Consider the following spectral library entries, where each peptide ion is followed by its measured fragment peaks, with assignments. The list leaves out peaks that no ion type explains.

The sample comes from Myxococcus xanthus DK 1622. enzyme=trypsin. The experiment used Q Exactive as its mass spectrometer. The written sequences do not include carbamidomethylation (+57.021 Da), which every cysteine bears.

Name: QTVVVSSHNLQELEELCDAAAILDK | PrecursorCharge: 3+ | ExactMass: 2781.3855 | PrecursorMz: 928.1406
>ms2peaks
m/z 212.103 (301) (b2-H2O),
m/z 215.139 (179) (internal EL-CO),
m/z 230.114 (295) (b2),
m/z 243.134 (220) (internal EL),
m/z 262.140 (347) (y2),
m/z 311.171 (290) (b3-H2O),
m/z 329.182 (205) (b3),
m/z 372.176 (188) (internal ELE),
m/z 375.223 (693) (y3),
m/z 411.225 (349) (b4-NH3),
m/z 488.308 (324) (y4),
m/z 510.293 (194) (b5-NH3),
m/z 559.345 (371) (y5),
m/z 588.312 (242) (b11-H2O++),
m/z 630.384 (252) (y6),
m/z 652.833 (382) (b12-H2O++),
m/z 661.840 (278) (b12++),
m/z 701.422 (206) (y7),
m/z 976.476 (999) (y9),
m/z 1048.549 (183) (b10-NH3),
m/z 1089.559 (473) (y10),
m/z 1218.606 (452) (y11),
m/z 1305.638 (305) (b12-NH3),
m/z 1347.653 (359) (y12)
P(correct): 99%

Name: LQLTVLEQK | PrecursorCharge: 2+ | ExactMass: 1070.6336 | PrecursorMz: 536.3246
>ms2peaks
m/z 84.045 (69) (imm E-H2O),
m/z 84.082 (50) (imm K-NH3),
m/z 86.097 (999) (imm L/I),
m/z 101.072 (68) (imm Q),
m/z 129.103 (97) (y1-H2O),
m/z 147.112 (50) (y1),
m/z 173.129 (80) (internal TV-CO),
m/z 197.129 (63) (internal LT-H2O),
m/z 201.123 (70) (internal TV),
m/z 214.155 (40) (a2),
m/z 215.139 (50) (internal LT),
m/z 225.123 (130) (b2-NH3),
m/z 242.150 (364) (b2),
m/z 257.161 (43) (y2-H2O),
m/z 258.145 (68) (y2-NH3),
m/z 275.171 (103) (y2),
m/z 296.197 (49) (internal LTV-H2O),
m/z 314.208 (41) (internal LTV),
m/z 386.203 (62) (y3-H2O),
m/z 404.214 (53) (y3),
m/z 470.774 (55) (y8-H2O++),
m/z 517.299 (116) (y4),
m/z 616.365 (57) (y5),
m/z 717.415 (123) (y6),
m/z 830.499 (211) (y7),
m/z 941.525 (42) (y8-NH3)
P(correct): 99%

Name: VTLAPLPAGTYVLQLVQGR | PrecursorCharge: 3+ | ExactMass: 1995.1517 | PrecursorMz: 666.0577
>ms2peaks
m/z 141.102 (258) (internal AP-CO),
m/z 157.134 (97) (internal LA-CO),
m/z 169.097 (205) (internal AP),
m/z 173.129 (252) (a2),
m/z 175.119 (319) (y1),
m/z 183.112 (444) (b2-H2O),
m/z 183.149 (288) (internal PL-CO),
m/z 185.128 (91) (internal LA),
m/z 200.139 (999) (internal VQ-CO),
m/z 201.124 (488) (b2),
m/z 211.144 (182) (internal PL),
m/z 228.134 (205) (internal VQ),
m/z 232.141 (347) (y2),
m/z 242.150 (110) (internal LQ),
m/z 296.198 (655) (b3-H2O),
m/z 314.208 (222) (b3),
m/z 357.249 (92) (a4),
m/z 360.196 (368) (y3),
m/z 385.245 (195) (b4),
m/z 459.267 (659) (y4),
m/z 572.352 (668) (y5),
m/z 683.384 (89) (y6-NH3),
m/z 700.412 (687) (y6),
m/z 701.407 (305) (y13++),
m/z 813.495 (642) (y7),
m/z 898.532 (195) (y17++),
m/z 912.558 (327) (y8),
m/z 1401.773 (92) (y13)
P(correct): 99%

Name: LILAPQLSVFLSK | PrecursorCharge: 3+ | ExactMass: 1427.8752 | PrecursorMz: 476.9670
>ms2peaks
m/z 101.072 (246) (imm Q),
m/z 120.081 (680) (imm F),
m/z 129.102 (581) (y1-H2O),
m/z 130.086 (130) (y1-NH3),
m/z 147.113 (237) (y1),
m/z 199.181 (999) (a2),
m/z 216.136 (150) (y2-H2O),
m/z 226.118 (769) (internal PQ),
m/z 227.175 (855) (b2),
m/z 234.145 (637) (y2),
m/z 334.176 (243) (internal SVF),
m/z 340.260 (417) (b3),
m/z 347.229 (195) (y3),
m/z 411.296 (561) (b4),
m/z 494.298 (499) (y4),
m/z 509.801 (145) (y9++),
m/z 680.395 (527) (y6),
m/z 793.477 (553) (y7)
P(correct): 99%

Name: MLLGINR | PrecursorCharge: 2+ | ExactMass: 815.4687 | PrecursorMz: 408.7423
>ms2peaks
m/z 86.097 (999) (imm L/I),
m/z 104.053 (286) (imm M),
m/z 143.118 (331) (internal LG-CO),
m/z 171.113 (128) (internal LG),
m/z 175.119 (162) (y1),
m/z 199.180 (92) (internal LL-CO),
m/z 217.137 (610) (a2),
m/z 227.175 (37) (internal LL),
m/z 245.131 (137) (b2),
m/z 459.267 (232) (y4),
m/z 572.351 (425) (y5),
m/z 685.433 (92) (y6)
P(correct): 99%